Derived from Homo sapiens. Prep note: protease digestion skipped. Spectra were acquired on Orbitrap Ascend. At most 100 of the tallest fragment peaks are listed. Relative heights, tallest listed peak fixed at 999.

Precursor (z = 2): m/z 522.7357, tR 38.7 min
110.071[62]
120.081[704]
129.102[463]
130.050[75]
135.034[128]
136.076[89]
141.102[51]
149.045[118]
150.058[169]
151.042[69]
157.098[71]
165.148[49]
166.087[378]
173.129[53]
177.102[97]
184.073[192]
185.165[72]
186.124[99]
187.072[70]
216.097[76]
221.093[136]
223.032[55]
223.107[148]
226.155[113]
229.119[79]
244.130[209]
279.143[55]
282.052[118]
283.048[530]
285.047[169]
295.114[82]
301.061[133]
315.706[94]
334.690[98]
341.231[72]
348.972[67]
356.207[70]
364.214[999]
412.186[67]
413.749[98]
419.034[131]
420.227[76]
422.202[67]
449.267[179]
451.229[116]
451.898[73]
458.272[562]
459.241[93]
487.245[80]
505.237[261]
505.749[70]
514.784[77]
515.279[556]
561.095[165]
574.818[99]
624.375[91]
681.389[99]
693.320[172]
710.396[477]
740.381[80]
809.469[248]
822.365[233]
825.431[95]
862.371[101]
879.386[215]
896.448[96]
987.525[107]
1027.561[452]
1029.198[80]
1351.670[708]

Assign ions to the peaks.
120.081 immonium F, 136.076 immonium Y, 166.087 y1, 223.107 y2, 420.227 b3, 693.320 b6, 822.365 b7, 879.386 b8

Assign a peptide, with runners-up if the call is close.
KQYSGEEGF - confident, 99%

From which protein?
Unconventional myosin-Va (MYO5A, Q9Y4I1), residues 1569 to 1577.